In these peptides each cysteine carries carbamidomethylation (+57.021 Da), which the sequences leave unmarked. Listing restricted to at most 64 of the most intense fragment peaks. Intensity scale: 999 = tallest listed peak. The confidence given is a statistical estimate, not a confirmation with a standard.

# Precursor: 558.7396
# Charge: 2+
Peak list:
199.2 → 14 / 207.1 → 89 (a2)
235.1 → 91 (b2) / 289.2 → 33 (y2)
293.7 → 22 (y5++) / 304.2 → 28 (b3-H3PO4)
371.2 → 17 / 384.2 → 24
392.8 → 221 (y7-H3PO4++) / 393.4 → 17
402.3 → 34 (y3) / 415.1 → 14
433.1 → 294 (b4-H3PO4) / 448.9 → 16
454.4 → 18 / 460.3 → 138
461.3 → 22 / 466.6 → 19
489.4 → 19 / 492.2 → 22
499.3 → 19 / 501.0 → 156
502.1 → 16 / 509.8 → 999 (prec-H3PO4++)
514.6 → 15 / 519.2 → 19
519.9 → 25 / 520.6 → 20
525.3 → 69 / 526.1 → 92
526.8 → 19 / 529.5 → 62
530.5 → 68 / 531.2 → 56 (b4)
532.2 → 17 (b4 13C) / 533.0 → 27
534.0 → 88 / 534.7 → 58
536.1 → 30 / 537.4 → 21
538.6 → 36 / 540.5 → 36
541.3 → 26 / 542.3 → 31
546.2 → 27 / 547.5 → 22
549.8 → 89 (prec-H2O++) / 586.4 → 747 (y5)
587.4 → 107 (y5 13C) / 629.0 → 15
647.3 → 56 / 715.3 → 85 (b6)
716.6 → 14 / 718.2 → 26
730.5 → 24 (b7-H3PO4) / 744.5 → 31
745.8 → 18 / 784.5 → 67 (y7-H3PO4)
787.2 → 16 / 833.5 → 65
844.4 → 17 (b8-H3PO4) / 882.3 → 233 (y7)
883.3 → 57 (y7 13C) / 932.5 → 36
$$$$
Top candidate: SFS(+79.97)EPSLNR
Probability correct: 99%
Error: -0.2 ppm
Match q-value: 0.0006
Measured neutral mass: 1115.465 Da

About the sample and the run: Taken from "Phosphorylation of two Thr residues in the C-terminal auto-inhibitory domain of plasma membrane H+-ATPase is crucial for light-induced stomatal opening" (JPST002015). Material from Arabidopsis thaliana was analysed. Sample details: material: guard cell protoplasts; extract: phosphopeptides (HAMMOC enrichment). The digesting enzyme was trypsin. Recorded on LTQ Orbitrap. Low-resolution MS/MS; allow 0.5 m/z on fragment masses.